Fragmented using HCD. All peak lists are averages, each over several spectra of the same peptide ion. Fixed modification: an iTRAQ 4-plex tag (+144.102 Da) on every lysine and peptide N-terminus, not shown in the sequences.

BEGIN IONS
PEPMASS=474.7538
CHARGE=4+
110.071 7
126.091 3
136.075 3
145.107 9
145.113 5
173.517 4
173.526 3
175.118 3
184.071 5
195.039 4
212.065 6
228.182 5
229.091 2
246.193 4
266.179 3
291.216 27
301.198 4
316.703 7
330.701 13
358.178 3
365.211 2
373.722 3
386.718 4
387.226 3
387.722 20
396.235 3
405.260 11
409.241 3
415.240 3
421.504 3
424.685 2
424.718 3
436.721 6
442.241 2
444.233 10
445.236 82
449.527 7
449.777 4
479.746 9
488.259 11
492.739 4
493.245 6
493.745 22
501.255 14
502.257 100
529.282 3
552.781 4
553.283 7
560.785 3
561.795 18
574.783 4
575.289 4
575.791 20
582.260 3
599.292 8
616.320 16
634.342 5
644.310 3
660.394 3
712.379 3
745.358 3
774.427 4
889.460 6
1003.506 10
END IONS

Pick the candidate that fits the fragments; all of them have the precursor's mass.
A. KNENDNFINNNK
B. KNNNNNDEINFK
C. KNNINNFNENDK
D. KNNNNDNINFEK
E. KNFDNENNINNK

Option A: KNENDNFINNNK. b and y ions matched: 12 for A, 3 for B, 2 for C, 2 for D and 6 for E.

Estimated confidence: confident
Ions assigned: 145.11 (cleaved tag) | 229.09 (internal NN) | 266.18 (b2^2) | 291.22 (y1) | 330.70 (b3^2) | 373.72 (y5^2) | 387.72 (b4^2) | 405.26 (y2) | 436.72 (b5-NH3^2) | 445.24 (b5^2) | 493.75 (b6-NH3^2) | 502.26 (b6^2) | 552.78 (y8-H2O^2) | 575.79 (b7^2) | 616.32 (y4-NH3) | 660.39 (b3) | 889.46 (b5) | 1003.51 (b6)